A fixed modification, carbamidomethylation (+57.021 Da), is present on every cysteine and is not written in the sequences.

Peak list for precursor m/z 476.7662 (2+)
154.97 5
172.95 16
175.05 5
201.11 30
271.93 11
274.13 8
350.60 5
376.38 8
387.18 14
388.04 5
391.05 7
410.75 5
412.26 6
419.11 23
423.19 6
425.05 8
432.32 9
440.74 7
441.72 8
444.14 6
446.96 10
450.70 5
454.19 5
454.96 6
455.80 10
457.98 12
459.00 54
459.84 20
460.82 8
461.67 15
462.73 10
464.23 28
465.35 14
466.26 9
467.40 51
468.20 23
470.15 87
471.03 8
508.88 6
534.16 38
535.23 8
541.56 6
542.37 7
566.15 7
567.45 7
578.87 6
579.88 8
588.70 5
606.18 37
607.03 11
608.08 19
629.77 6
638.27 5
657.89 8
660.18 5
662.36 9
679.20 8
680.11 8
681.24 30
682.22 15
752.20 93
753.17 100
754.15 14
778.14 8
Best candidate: AEAFFLVR
Assignment confidence: 99%
Alternatives: none
Modified residues: none
Elemental formula: C46H69N11O11
Precursor error: +0.0 ppm
Share of listed intensity explained: 36%
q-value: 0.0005
Neutral mass: 951.518 Da
Matched peaks:
ion	m/z
y1 +R	175.05
y2 +V	274.13
y3 +L	387.18
y4 +F	534.16
y5 +F	681.24
y6 +A	752.20
b2 +AE	201.11
b3 +A	271.93
b4 +F	419.11
b5 +F	566.15
b6 +L	679.20
b7 +V	778.14
a2	172.95
a4	391.05
p-H2O++	467.40
y3 iso1	388.04
y4 iso1	535.23
y5 iso1	682.22

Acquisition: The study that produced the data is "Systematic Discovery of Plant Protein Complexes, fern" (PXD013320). Source organism: Ceratopteris richardii. enzyme=trypsin. Note that the instrument was Orbitrap Fusion. Expect fragment mass errors of up to 0.5 m/z.